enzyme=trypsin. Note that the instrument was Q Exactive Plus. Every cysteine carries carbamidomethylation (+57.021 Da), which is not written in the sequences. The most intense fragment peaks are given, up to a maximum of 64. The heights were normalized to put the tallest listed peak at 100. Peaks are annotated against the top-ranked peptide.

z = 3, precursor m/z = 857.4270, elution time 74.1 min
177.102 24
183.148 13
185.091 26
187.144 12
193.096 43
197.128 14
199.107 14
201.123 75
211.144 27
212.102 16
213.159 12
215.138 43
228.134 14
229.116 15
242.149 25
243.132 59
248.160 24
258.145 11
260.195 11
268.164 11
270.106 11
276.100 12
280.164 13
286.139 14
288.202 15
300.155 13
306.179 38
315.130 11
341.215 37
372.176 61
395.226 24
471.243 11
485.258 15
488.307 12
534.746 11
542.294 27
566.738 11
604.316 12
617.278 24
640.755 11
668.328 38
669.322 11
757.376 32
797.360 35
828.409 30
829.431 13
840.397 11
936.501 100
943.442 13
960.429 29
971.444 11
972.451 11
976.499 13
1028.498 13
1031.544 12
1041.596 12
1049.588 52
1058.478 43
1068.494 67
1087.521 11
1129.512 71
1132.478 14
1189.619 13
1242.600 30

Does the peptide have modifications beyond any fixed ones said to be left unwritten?
Modifications to report: none.

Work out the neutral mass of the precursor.
2569.259 Da, obtained as 3 × (m/z − 1.00728).

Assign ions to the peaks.
y2 +TK 248.160; y3 +F 395.226; y4 +F 542.294; y6 +SQ 757.376; y7 +A 828.409; y8 +D 943.442; y9 +D 1058.478; y10 +A 1129.512; y11 +I 1242.600; b2 +IE 243.132; b3 +E 372.176; b4 +L 485.258; b11 1087.521; a2 215.138; int(GGL) 228.134; int(IAD) 300.155; int(EELV) 471.243

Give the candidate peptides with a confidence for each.
IEELVSSQSGGLQIADDASQFFTK, probability 99%

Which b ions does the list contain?
b2, b3, b4 and b11.

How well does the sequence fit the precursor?
Calculated m/z: 857.4255; error: +1.7 ppm.